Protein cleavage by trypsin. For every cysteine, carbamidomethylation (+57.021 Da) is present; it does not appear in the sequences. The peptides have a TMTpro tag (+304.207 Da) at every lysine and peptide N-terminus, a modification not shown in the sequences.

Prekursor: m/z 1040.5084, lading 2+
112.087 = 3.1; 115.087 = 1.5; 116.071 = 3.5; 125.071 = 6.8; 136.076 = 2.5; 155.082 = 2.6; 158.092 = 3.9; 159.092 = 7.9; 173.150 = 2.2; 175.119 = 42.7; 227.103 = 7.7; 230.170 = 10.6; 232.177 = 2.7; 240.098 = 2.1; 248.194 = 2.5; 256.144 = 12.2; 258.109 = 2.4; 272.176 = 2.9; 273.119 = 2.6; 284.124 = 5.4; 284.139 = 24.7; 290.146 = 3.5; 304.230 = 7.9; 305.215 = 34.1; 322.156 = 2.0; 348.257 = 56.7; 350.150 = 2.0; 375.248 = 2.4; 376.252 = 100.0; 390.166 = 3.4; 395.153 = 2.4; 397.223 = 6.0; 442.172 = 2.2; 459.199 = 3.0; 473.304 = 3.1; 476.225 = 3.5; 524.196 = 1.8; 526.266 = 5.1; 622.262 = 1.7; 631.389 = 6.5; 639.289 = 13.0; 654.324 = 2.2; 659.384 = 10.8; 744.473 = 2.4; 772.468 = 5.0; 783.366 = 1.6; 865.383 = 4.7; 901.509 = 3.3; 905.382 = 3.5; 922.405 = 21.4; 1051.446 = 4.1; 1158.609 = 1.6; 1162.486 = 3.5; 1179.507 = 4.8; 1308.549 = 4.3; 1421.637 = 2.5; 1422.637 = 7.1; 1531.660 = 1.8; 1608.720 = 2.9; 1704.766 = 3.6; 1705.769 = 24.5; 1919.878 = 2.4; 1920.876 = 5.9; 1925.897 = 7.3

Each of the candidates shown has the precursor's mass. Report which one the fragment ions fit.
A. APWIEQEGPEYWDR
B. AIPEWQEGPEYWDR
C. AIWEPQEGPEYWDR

A = APWIEQEGPEYWDR.

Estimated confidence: confident
Ions assigned: R-17 immonium (112.087), Y immonium (136.076), internal GP (155.082), y(1)-17 (158.092), W immonium (159.092), y(1) (175.119), internal PE (227.103), internal EQ-18 (240.098), internal PW-28 (256.144), internal EQ (258.109), y(2)-17 (273.119), internal EGP (284.124), internal PW (284.139), y(2) (290.146), cleaved tag (305.215), internal YW-28 (322.156), a(1) (348.257), internal YW (350.150), b(1) (376.252), internal PEY (390.166), internal PWI (397.223), y(3)-17 (459.199), b(2) (473.304), y(3) (476.225), internal PWIE (526.266), y(4)-17 (622.262), a(3) (631.389), y(4) (639.289), internal PWIEQ (654.324), b(3) (659.384), a(4) (744.473), b(4) (772.468), internal PWIEQE (783.366), y(6) (865.383), b(5) (901.509), y(7)-17 (905.382), y(7) (922.405), y(8) (1051.446), b(7) (1158.609), y(9)-17 (1162.486), y(9) (1179.507), y(10) (1308.549), y(11) (1421.637), y(13) (1704.766)